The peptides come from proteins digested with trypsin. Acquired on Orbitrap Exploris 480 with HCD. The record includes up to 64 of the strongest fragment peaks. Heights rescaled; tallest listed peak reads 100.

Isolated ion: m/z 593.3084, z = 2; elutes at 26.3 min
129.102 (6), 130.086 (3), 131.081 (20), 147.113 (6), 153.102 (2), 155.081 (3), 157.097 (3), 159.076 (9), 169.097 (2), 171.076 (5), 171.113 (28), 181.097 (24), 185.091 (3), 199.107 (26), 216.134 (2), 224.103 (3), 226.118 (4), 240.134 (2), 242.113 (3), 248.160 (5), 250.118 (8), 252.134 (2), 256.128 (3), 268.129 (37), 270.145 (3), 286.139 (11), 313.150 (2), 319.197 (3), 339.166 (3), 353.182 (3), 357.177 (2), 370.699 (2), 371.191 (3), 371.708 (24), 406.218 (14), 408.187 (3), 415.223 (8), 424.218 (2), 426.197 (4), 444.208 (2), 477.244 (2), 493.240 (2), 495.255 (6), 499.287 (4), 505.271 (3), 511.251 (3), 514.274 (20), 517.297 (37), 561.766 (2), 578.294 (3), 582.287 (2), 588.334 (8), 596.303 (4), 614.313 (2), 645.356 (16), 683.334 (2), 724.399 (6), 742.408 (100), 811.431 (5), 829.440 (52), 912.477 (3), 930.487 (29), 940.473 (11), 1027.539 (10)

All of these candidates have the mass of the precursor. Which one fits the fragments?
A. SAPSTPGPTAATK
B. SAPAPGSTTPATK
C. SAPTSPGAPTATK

Answer: C

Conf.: very high
Annotated peaks: 147.113 -> y1 | 248.160 -> y2 | 319.197 -> y3 | 517.297 -> y5 | 588.334 -> y6 | 645.356 -> y7 | 742.408 -> y8 | 371.708 -> y8++ | 829.440 -> y9 | 415.223 -> y9++ | 930.487 -> y10 | 1027.539 -> y11 | 514.274 -> y11++ | 159.076 -> b2 | 256.128 -> b3 | 357.177 -> b4 | 444.208 -> b5 | 129.102 -> y1-H2O | 130.086 -> y1-NH3 | 499.287 -> y5-H2O | 724.399 -> y8-H2O | 811.431 -> y9-H2O | 406.218 -> y9-H2O++ | 912.477 -> y10-H2O | 505.271 -> y11-H2O++ | 339.166 -> b4-H2O | 426.197 -> b5-H2O | 131.081 -> a2 | 155.081 -> internal PG | 157.097 -> internal SP-CO | 169.097 -> internal AP | 171.113 -> internal PT-CO | 181.097 -> internal PT-H2O | 185.091 -> internal SP | 199.107 -> internal PT | 224.103 -> internal SPG-H2O | 226.118 -> internal PGA | 242.113 -> internal SPG | 252.134 -> internal APT-H2O | 268.129 -> internal PTS-H2O | 270.145 -> internal APT | 286.139 -> internal PTS | 313.150 -> internal SPGA | 371.191 -> internal PTAT | 424.218 -> internal PGAPT | 495.255 -> internal PGAPTA | 511.251 -> internal PTSPGA